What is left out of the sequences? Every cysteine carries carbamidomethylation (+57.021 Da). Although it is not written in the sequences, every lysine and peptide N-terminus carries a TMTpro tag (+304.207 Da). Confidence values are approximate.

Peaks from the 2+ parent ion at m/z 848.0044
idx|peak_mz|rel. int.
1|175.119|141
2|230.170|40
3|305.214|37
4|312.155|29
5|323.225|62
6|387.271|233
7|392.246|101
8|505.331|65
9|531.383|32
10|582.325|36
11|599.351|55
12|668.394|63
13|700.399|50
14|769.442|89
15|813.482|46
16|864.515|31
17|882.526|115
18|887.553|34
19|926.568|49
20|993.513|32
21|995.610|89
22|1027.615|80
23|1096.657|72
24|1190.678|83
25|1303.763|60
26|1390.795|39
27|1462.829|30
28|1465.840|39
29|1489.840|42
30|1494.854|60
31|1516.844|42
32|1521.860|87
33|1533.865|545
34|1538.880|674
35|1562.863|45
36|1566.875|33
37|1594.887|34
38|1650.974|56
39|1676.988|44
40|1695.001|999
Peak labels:
175.12: y1 +R
387.27: y3 +VL
599.35: y5 +PD
700.40: y6 +T
813.48: y7 +I
926.57: y8 +L
1027.62: y9 +T
1190.68: y10 +Y
1303.76: y11 +L
392.25: b1 +S
505.33: b2 +L
668.39: b3 +Y
769.44: b4 +T
882.53: b5 +L
995.61: b6 +I
1096.66: b7 +T
582.33: y5-NH3
864.52: b5-H2O
1695.00: prec
312.16: int(PDV)
305.21: intact tag
Proposed peptide: SLYTLITPDVLR
Conf.: 99%
Other contenders: none found
Mods: only the fixed ones
Theoretical neutral mass: 1693.9939 Da
Share of listed intensity explained: 56%
Bond coverage: 9 of 11
Source protein: Complement C3 (C3, A0A9F2KVZ1)
Species: Python bivittatus
Measured neutral mass: 1693.994 Da

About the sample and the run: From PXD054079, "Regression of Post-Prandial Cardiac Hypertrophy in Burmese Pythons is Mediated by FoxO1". Sample origin: Python bivittatus. Sample conditions: material: heart ventricle tissue; mixed: pooled feeding timepoints (TMT multiplex). Protease used: trypsin. Which instrument? Q Exactive HF-X. Where isotope peaks gave a fragment's charge, it was converted to its singly charged m/z.